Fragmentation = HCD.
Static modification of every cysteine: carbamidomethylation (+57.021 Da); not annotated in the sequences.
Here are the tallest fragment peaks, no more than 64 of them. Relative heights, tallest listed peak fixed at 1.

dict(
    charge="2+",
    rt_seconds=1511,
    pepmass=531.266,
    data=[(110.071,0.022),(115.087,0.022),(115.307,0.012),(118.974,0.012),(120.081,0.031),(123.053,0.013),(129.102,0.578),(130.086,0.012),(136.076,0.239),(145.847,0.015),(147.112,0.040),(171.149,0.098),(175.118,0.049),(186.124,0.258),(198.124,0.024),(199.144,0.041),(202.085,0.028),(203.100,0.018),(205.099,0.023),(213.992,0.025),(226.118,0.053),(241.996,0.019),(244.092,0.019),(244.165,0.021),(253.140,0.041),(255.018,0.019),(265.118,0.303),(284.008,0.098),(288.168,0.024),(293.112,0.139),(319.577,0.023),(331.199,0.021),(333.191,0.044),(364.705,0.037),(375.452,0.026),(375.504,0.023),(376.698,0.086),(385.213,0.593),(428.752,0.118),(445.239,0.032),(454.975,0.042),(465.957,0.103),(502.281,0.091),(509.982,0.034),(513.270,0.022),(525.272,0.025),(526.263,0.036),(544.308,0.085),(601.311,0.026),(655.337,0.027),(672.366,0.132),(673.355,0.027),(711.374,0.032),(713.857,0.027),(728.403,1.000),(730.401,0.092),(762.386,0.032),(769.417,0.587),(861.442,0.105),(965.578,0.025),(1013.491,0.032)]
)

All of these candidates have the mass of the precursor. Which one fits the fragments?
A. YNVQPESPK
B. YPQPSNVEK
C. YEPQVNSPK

YEPQVNSPK, candidate C. Tally of matched b and y ions: 3 for A, 2 for B and 9 for C.

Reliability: 99%
Interpreted peaks:
m/z 147.112: y1
m/z 244.165: y2
m/z 331.199: y3
m/z 445.239: y4
m/z 544.308: y5
m/z 672.366: y6
m/z 769.417: y7
m/z 385.213: y7^2
m/z 293.112: b2
m/z 129.102: y1-18
m/z 130.086: y1-17
m/z 655.337: y6-17
m/z 376.698: y7-17^2
m/z 265.118: a2
m/z 526.263: int. PQVNS
m/z 136.076: imm. Y